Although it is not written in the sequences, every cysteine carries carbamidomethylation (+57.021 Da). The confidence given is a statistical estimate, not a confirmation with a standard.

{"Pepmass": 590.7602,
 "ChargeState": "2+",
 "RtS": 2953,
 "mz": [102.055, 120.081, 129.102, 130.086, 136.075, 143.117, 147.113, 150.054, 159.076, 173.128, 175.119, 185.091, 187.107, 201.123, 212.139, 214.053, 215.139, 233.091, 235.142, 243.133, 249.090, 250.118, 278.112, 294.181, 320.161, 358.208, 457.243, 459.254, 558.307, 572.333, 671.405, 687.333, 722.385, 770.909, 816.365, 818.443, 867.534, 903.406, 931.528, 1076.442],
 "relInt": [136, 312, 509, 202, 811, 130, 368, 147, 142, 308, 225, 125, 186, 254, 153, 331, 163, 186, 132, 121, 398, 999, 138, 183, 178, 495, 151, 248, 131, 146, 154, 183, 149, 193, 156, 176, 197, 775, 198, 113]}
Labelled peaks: y1 147.11, y2 294.18, y3 457.24, y5 687.33, y7 903.41, b2 278.11, y1-H2O 129.10, y1-NH3 130.09, a2 250.12, immonium E 102.06, immonium F 120.08, immonium Y 136.08
Hits:
1. NYSETEYFK (prob. 0.99)
Modified residues: none; Chemical formula: C54H73N11O19; Precursor error: -2.2 ppm; Intensity explained: 46%; Backbone bonds with an ion: 5 of 8; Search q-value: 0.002; Neutral mass: 1179.506 Da

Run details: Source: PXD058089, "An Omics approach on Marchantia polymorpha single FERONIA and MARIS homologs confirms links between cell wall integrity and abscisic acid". The sample comes from Marchantia polymorpha. Protein cleavage by trypsin. Which instrument and fragmentation? Q Exactive Plus and HCD.